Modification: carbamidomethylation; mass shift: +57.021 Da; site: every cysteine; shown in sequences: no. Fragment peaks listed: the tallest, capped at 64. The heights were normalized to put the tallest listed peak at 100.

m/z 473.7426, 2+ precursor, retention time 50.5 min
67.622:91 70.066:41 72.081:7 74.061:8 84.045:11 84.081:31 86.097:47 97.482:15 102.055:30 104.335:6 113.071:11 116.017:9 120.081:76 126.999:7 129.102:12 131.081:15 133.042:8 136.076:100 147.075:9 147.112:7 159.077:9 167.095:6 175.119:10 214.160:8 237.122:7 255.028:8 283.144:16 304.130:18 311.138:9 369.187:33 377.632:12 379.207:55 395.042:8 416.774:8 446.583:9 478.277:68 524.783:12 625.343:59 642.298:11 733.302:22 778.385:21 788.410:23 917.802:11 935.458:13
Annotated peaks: 72.081 Imm-V, 74.061 Imm-T, 120.081 Imm-F, 131.081 a2, 136.076 Imm-Y, 159.077 b2, 175.119 y1, 283.144 internal YF-CO, 304.130 b3-H2O, 311.138 internal YF, 379.207 y3, 478.277 y4, 625.343 y5, 788.410 y6
Best candidate: GTYFVGFR
Match probability: 98%
Other contenders: none in contention
Calculated monoisotopic mass: 945.4709 Da | Precursor error: -0.2 ppm | Explained intensity: 47% | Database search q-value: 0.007 | Neutral mass: 945.471 Da | Residues the ladder does not order: G1-T2, G6-F7

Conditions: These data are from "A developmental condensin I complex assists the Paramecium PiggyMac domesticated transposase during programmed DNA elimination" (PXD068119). The sample derives from Paramecium tetraurelia. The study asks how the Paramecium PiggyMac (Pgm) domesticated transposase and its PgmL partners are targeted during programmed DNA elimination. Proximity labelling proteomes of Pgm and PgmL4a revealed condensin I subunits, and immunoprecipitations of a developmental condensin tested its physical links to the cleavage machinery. Digest: trypsin. The experiment used timsTOF Pro 2 as its mass spectrometer.